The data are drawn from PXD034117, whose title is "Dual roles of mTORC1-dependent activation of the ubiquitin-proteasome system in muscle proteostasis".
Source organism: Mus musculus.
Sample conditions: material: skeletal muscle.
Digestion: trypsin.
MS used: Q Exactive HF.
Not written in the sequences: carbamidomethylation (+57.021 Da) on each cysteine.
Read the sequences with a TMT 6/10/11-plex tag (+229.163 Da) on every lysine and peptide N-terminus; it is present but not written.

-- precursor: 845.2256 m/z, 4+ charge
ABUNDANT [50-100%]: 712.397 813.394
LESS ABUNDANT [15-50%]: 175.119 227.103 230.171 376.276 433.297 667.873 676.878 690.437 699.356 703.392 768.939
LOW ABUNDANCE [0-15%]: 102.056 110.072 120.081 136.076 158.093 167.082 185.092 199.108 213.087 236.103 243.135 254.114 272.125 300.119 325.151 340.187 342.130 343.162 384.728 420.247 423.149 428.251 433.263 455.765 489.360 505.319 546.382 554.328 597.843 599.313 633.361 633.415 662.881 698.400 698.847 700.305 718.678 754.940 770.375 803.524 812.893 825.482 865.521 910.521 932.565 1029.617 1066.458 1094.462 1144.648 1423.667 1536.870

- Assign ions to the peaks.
  102.056 -> imm E, 136.076 -> imm Y, 167.082 -> PS-H2O internal, 185.092 -> PS internal, 199.108 -> PE-CO internal, 213.087 -> DP internal, 227.103 -> PE internal, 230.171 -> whole tag, 243.135 -> LE internal, 254.114 -> PSS-H2O internal, 272.125 -> PSS internal, 340.187 -> PEL internal, 342.130 -> EDP internal, 343.162 -> PSSA internal, 376.276 -> y1, 433.263 -> b3^2+, 433.297 -> y2, 546.382 -> y3, 554.328 -> b5^2+, 597.843 -> b6^2+, 633.361 -> b7^2+, 633.415 -> y4, 667.873 -> b8-H2O^2+, 676.878 -> b8^2+, 690.437 -> y5, 703.392 -> b9-H2O^2+, 712.397 -> b9^2+, 768.939 -> b10^2+, 803.524 -> y6, 825.482 -> b11^2+, 865.521 -> b3, 932.565 -> y7, 1029.617 -> y8, 1144.648 -> y9, 1536.870 -> b10

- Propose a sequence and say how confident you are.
  KYDLESASAILPSSALEDPELGSLGK
Match probability: 0.99
Other possibilities: none

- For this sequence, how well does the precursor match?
  The computed m/z is 845.2219; the error is therefore +4.3 ppm.

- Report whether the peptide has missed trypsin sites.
  The enzyme failed to cut after K1, giving a count of 1.